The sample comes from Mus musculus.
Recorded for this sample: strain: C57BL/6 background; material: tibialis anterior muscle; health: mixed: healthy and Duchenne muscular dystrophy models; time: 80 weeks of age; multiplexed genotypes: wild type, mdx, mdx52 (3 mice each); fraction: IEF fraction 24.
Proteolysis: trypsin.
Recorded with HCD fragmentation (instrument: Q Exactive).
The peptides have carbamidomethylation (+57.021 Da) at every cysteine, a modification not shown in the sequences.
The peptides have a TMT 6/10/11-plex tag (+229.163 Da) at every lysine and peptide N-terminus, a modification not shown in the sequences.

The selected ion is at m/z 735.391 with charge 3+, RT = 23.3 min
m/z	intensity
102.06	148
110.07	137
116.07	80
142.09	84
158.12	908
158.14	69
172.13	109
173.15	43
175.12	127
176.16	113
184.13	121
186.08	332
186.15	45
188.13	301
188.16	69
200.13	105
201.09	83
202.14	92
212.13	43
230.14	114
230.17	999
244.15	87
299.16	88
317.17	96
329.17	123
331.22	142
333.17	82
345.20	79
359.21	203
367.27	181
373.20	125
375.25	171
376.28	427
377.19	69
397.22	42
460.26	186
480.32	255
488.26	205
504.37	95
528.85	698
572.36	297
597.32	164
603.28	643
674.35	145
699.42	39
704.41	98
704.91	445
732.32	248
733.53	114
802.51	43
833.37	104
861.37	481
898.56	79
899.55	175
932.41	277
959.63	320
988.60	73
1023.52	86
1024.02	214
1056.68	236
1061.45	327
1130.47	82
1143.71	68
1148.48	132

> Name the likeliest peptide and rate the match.
EEDEEAESPPEKK (confidence 99%)

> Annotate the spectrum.
376.28: y1, 733.53: y2, 367.27: y2(2+), 959.63: y4, 480.32: y4(2+), 1056.68: y5, 528.85: y5(2+), 1143.71: y6, 572.36: y6(2+), 359.21: b1, 488.26: b2, 603.28: b3, 732.32: b4, 861.37: b5, 932.41: b6, 1061.45: b7, 1148.48: b8, 1130.47: b8-H2O, 331.22: a1, 460.26: a2, 833.37: a5, 201.09: int. EA, 102.06: E immonium, 230.17: tag ion

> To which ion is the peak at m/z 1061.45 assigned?
The ion b7 gives the peak at m/z 1061.45; it corresponds to the first 7 residues (EEDEEAE), charge 1+.